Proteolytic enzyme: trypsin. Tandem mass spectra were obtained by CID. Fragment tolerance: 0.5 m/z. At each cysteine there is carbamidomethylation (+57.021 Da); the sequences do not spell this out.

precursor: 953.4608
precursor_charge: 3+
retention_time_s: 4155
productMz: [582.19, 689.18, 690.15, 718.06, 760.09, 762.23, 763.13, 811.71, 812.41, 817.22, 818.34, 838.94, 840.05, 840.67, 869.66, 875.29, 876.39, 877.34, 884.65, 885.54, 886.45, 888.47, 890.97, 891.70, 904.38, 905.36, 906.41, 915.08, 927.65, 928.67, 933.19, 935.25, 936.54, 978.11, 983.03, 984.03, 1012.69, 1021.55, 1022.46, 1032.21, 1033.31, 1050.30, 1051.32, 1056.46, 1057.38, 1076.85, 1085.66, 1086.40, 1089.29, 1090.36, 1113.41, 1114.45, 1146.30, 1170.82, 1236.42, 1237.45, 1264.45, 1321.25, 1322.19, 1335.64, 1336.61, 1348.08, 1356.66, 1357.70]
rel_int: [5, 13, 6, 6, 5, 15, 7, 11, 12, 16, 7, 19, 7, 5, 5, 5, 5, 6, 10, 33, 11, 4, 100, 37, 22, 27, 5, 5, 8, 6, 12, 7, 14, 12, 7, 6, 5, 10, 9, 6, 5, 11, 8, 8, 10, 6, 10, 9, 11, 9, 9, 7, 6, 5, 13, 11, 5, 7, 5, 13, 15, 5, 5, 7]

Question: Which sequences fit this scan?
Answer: TSPYGQIFRPDNFVFGQSGAGNNWAK (0.99)

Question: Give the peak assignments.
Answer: 689.18: y6, 690.15: y6 isotope, 760.09: y7, 762.23: b13^2+, 811.71: b14^2+, 817.22: y8, 818.34: y8 isotope, 885.54: b15^2+, 890.97: y24^3+, 904.38: y9, 978.11: b17^2+, 983.03: y18^2+, 1021.55: b18^2+, 1050.30: b9, 1051.32: b9 isotope, 1056.46: y19^2+, 1085.66: b20^2+, 1089.29: y11, 1090.36: y11 isotope, 1113.41: y20^2+, 1170.82: b22^2+, 1236.42: y12, 1237.45: y12 isotope, 1321.25: b24^2+, 1335.64: y24^2+ or y13, 1356.66: b25^2+